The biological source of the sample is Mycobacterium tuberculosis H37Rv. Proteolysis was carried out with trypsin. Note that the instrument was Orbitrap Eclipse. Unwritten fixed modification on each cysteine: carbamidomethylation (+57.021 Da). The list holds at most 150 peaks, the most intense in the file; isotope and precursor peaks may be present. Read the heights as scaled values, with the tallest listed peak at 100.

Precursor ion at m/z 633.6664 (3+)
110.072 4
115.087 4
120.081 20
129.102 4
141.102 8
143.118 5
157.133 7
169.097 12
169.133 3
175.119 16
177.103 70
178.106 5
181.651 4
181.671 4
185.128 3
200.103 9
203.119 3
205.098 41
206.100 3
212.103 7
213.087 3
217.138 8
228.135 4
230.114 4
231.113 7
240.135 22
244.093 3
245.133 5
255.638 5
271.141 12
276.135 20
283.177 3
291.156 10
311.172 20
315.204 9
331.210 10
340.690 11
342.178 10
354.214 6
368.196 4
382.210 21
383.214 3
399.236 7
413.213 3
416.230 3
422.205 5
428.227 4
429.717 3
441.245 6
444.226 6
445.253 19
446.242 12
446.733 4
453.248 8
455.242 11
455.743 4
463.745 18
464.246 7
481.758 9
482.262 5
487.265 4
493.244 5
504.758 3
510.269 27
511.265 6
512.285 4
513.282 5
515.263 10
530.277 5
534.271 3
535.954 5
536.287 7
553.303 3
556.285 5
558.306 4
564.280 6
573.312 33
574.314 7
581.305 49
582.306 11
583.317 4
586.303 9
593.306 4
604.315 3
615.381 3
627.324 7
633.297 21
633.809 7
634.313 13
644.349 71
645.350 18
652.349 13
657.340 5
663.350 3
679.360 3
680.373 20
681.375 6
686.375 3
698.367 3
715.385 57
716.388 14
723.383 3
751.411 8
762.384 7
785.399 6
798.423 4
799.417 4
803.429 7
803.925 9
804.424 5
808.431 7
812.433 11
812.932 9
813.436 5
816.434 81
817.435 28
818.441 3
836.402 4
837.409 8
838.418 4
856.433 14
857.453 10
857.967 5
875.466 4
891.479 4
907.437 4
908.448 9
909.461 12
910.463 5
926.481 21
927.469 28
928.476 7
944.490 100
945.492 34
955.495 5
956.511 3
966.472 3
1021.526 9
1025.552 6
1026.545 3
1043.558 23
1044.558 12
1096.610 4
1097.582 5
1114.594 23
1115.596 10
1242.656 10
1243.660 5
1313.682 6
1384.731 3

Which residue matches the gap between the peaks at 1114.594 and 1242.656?
The spacing of 128.062 matches glutamine (Q), whose residue mass is 128.059.

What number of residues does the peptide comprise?
Residues: 20.

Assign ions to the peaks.
imm. F (120.081), int. AP-CO (141.102), int. AP (169.097), y1 (175.119), a2 (177.103), a2 isotope (178.106), int. AQ (200.103), b2 (205.098), b2 isotope (206.100), int. QT-H2O (212.103), int. VQ (228.135), int. QT (230.114), int. APA (240.135), int. AAQ (271.141), b3 (276.135), int. APAA (311.172), y3 (331.210), int. AAAQ (342.178), int. PAAAA (382.210), int. PAAAA isotope (383.214), a5 (416.230), y4-NH3 (428.227), b5 (444.226), y4 (445.253), y9-H2O++ (463.745), y9-H2O++ isotope (464.246), a6 (487.265), int. PAAAAQ (510.269), y10-H2O++ (513.282), b6 (515.263), y5-NH3 (556.285), a7 (558.306), y5 (573.312), y5 isotope (574.314), b7 (586.303), y6-NH3 (627.324), y6 (644.349), y6 isotope (645.350), b8 (657.340), y7 (715.385), y7 isotope (716.388), b9 (785.399), y8-H2O (798.423), y17-H2O++ (803.429), y17-NH3++ (803.925), y17-NH3++ isotope (804.424), y17++ (812.433), y17++ isotope (812.932), y17++ 2nd isotope (813.436), y8 (816.434), y8 isotope (817.435), y8 2nd isotope (818.441), b10 (856.433), y9-H2O (926.481), y9-NH3 (927.469), y9-NH3 isotope (928.476), y9 (944.490), y9 isotope (945.492), b11 (955.495), y10-H2O (1025.552), y10 (1043.558), y10 isotope (1044.558), y11-NH3 (1097.582), y11 (1114.594), y11 isotope (1115.596), y12 (1242.656), y12 isotope (1243.660), y14 (1384.731)

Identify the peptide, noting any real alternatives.
GFAPAAAAQAVQTAAQNGVR (very strong)
Probably co-isolated: AGDFIDICNLK (2+, m/z 633.31): b3 (244.093), y4 (534.271), y6 (762.384), y7 (875.466)